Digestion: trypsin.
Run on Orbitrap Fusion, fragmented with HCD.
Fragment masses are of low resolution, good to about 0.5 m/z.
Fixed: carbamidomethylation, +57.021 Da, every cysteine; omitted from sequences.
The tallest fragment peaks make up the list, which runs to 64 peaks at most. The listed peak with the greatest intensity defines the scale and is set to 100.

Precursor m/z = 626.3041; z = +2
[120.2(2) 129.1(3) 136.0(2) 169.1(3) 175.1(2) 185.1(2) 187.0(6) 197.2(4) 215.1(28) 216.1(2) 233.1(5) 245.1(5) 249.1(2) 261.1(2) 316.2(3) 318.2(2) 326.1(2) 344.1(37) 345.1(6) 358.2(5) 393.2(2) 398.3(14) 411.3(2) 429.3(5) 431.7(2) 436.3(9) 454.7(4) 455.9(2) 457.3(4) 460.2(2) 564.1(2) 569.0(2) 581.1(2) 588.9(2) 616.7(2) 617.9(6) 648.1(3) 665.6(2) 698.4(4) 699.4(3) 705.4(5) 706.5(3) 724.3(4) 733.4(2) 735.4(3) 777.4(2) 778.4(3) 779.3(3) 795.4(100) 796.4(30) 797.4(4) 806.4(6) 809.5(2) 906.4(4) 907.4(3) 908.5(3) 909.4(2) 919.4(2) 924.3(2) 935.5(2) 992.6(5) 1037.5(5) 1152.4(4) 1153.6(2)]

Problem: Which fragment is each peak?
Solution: {"y1": 175.1, "y3": 436.3, "y5": 698.4, "y6": 795.4, "y6^2": 398.3, "y7": 908.5, "y7^2": 454.7, "y8": 1037.5, "b2": 215.1, "b3": 344.1, "b4": 457.3, "y6-H2O": 777.4, "y6-NH3": 778.4, "b2-H2O": 197.2, "b3-H2O": 326.1, "a2": 187.0, "a3": 316.2, "a4": 429.3, "imm F": 120.2, "y6 13C": 796.4, "y7 13C": 909.4}

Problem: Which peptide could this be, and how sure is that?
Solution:
1. VDEIPFDFNR [0.99]

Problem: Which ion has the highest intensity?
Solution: m/z 795.4 = y6; the last 6 residues (PFDFNR), charge 1+.

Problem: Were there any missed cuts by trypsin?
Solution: No, none.

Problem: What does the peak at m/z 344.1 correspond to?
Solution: m/z 344.1 is assigned as b3, that is, the first 3 residues (VDE), charge 1+.

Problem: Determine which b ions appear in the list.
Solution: b2, b3 and b4.